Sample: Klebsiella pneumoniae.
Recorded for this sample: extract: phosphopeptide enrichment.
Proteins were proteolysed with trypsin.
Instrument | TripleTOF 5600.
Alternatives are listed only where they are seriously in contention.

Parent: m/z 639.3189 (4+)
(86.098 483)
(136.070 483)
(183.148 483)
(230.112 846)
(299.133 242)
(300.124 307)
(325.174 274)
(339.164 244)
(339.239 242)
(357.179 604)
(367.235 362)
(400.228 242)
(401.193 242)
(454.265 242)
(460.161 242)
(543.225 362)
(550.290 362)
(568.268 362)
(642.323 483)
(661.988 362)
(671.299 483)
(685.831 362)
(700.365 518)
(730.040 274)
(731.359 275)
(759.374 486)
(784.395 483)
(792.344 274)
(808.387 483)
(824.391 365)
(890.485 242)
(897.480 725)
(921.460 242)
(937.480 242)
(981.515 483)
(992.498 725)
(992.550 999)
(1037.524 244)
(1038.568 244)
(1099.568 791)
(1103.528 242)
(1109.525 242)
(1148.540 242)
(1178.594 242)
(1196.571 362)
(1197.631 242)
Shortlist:
1. VGPISVGPSGGEFSSPSDLH(+57.02)DQLSK (doubtful, 30%)
Marked peaks:
ion	m/z
L/I immonium	86.098
internal-GPSG	299.133
a4	339.239
internal-DQL	357.179
b4	367.235
b5	454.265
y11(2+)	642.323
y12(2+)	685.831
y13(2+)	759.374
y6	784.395
b11-H2O	890.485
y7	897.480
b12	1037.524
y10-H2O	1178.594